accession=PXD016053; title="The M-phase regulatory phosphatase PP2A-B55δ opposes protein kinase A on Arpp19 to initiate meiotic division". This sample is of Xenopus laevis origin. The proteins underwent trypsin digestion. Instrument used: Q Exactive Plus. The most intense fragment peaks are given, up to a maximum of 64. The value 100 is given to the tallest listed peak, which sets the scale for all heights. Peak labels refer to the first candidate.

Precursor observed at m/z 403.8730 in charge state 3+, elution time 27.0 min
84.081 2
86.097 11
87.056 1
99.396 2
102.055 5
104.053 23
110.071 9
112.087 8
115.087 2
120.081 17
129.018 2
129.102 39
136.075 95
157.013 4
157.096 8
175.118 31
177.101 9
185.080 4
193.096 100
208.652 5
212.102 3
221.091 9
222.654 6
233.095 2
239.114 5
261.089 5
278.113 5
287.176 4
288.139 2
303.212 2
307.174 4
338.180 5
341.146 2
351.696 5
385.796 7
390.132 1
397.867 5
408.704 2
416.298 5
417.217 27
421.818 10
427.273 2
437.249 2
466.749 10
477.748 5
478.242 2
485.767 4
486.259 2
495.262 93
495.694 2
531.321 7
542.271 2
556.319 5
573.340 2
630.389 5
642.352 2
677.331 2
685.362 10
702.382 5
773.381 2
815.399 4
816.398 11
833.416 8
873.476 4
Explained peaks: y1 175.12, y3²⁺ 222.65, y4 573.34, y4²⁺ 287.18, y5 702.38, y5²⁺ 351.70, y6 833.42, y6²⁺ 417.22, y7²⁺ 466.75, y8²⁺ 495.26, b2 221.09, b3 278.11, y3-NH3 427.27, y4-NH3 556.32, y5-NH3 685.36, y6-H2O 815.40, y6-NH3 816.40, y6-NH3²⁺ 408.70, y8-H2O²⁺ 486.26, a2 193.10, precursor-H2O³⁺ 397.87, internal-GV-CO 129.10, internal-GV 157.10, internal-ME-CO 233.10, internal-ME 261.09, internal-MEE 390.13, immonium L/I 86.10, immonium E 102.06, immonium M 104.05, immonium R-NH3 112.09, immonium Y 136.08
Best hit: GYGVMEEIRR [0.99]
Modified residues: none
Calculated monoisotopic mass: 1208.5972 Da
Precursor mass error: -0.0 ppm
Explained intensity: 80%
Bond coverage: 7 of 9
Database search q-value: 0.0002
Precursor neutral mass: 1208.597 Da